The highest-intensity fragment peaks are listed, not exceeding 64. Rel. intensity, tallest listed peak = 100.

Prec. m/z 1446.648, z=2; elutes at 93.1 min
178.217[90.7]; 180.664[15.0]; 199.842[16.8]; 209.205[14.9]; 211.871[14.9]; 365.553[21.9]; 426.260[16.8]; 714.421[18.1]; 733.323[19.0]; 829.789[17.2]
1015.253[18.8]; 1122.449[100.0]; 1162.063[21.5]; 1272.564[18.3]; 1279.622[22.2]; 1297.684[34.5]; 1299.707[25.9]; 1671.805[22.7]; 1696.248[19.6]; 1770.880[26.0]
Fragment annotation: 1122.449 (y12); 733.323 (b6); 1272.564 (b11); 1671.805 (b14 +NWV); 1770.880 (b15 +V)
Best match: TC(cam)DIKDPSQNINWVVPEGGGGPAYNGM(ox) (uncertain, 60%); else something unlisted (uncertain, 40%)
Precursor neutral mass: 2891.281 Da

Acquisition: Species: Homo sapiens. Sample details: material: retinal pigment epithelium, organelle-enriched fraction; clinical group: early AMD (Minnesota Grading System stage 2). Proteins were cut into peptides with trypsin. Spectrometer: Orbitrap Fusion Lumos.